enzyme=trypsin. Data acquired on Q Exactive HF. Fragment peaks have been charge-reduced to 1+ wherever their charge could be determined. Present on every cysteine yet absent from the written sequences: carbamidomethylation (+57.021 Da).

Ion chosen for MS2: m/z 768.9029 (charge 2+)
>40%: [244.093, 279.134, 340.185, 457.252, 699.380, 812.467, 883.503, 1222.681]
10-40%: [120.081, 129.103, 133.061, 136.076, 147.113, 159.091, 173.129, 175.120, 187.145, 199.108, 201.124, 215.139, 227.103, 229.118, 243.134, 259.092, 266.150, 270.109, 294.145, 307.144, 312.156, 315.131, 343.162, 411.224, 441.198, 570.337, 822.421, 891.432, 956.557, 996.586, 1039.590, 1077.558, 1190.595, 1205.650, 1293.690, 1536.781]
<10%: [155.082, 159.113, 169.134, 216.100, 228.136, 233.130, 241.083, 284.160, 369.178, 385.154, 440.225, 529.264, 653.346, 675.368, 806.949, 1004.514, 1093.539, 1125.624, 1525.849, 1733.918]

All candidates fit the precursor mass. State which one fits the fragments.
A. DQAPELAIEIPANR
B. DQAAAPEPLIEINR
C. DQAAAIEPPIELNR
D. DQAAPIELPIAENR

Answer: A
The matched b and y ions number 11 for A, 4 for B, 4 for C and 6 for D.

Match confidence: firm
Assigned peaks:
ion	m/z
y1	175.120
int PE-CO	199.108
int EL-CO	215.139
a2	216.100
int PE	227.103
int EL	243.134
b2	244.093
b3	315.131
int PEL	340.185
int APEL	411.224
y4-NH3	440.225
y4	457.252
y5	570.337
y6	699.380
y7	812.467
y8	883.503
y9	996.586
y10	1125.624
y11-NH3	1205.650
y11	1222.681